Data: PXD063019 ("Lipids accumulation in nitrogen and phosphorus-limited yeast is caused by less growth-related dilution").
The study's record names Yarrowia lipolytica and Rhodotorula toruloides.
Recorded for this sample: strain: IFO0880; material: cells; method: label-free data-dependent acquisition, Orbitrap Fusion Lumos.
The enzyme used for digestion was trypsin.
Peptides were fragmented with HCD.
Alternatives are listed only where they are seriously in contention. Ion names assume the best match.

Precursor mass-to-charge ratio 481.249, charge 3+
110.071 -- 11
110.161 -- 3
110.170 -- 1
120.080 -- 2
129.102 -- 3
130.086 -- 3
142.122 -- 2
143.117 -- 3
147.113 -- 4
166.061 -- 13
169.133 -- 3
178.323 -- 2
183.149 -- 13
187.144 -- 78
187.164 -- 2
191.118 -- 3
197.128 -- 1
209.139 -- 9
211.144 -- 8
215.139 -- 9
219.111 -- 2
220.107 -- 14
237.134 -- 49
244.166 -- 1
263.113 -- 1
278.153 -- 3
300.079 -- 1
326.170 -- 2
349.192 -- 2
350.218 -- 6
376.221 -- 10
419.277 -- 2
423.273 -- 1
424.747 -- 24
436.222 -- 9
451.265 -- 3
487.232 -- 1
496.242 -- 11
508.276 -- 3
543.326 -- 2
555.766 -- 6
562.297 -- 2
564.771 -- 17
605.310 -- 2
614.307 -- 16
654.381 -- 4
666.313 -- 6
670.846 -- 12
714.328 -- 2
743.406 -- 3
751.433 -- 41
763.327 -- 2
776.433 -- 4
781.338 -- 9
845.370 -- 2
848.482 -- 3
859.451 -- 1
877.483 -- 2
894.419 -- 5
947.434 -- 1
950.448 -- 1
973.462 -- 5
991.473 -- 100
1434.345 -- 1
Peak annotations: 110.071 immonium H, 129.102 y1-H2O+, 130.086 y1-NH3+, 147.113 y1+, 183.149 int. PL-CO, 187.144 a2+, 197.128 b2-H2O+, 209.139 int. VH-CO, 211.144 int. PL, 215.139 b2+, 237.134 int. VH, 278.153 y2+, 326.170 int. PLN(+0.98), 349.192 y3+, 350.218 int. IVH, 423.273 a4+, 436.222 y4+, 451.265 b4+, 487.232 y9-H2O++, 496.242 y9++, 555.766 y10-H2O++, 564.771 y10++, 614.307 y11++, 666.313 y6+, 670.846 y12++, 763.327 y7-H2O+, 776.433 b7+, 781.338 y7+, 877.483 b8+, 894.419 y8+, 973.462 y9-H2O+, 991.473 y9+
Potential peptides:
1. TIVHPLN(+0.98)TESAMK, 99%
Elemental formula: C62H104N16O21S; Monoisotopic mass: 1440.7283 Da; Intensity explained: 72%; Bond coverage: 12 of 12; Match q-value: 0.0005; Residues whose order the peaks leave open: none